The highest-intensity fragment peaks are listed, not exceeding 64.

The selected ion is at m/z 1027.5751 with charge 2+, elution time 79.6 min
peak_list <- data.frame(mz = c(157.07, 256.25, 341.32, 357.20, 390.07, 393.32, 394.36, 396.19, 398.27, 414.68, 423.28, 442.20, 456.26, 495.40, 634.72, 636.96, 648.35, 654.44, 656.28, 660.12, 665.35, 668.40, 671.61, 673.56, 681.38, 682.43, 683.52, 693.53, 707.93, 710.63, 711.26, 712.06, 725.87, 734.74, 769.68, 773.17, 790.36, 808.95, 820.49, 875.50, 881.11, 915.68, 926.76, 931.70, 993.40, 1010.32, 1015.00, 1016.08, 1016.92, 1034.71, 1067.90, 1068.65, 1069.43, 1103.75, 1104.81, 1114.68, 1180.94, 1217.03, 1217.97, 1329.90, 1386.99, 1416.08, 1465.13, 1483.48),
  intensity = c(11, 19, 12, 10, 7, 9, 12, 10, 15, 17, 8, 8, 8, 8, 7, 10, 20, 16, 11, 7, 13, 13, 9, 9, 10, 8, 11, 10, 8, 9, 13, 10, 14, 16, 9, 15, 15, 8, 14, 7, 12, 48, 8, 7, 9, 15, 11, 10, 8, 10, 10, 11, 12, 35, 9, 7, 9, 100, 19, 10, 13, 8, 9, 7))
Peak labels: y5 = 648.35, y8 +PAV = 915.68, y10 +ST = 1103.75, y11 +L = 1217.03, y12 +I = 1329.90, y13 +G = 1386.99, b1 +(carb)-L = 157.07, b2 +V = 256.25, b6 = 668.40, b8-H2O = 820.49, a3 = 341.32, y10 isotope = 1104.81, y11 isotope = 1217.97
Leading candidate: (carb)-LVIGQNGILSTPAVSC(cam)IIR [80%]
Neutral mass: 2053.136 Da

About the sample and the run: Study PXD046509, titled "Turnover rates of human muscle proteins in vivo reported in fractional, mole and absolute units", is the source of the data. The material is from Homo sapiens. Sample conditions: material: vastus lateralis muscle; clinical group: healthy, physically active; treatment: daily deuterium oxide (D2O) intake; time: day 8 of D2O intake. Proteins were cut into peptides with trypsin. Run on Q Exactive HF, fragmented with HCD. Fragment m/z values are accurate only to about 0.5.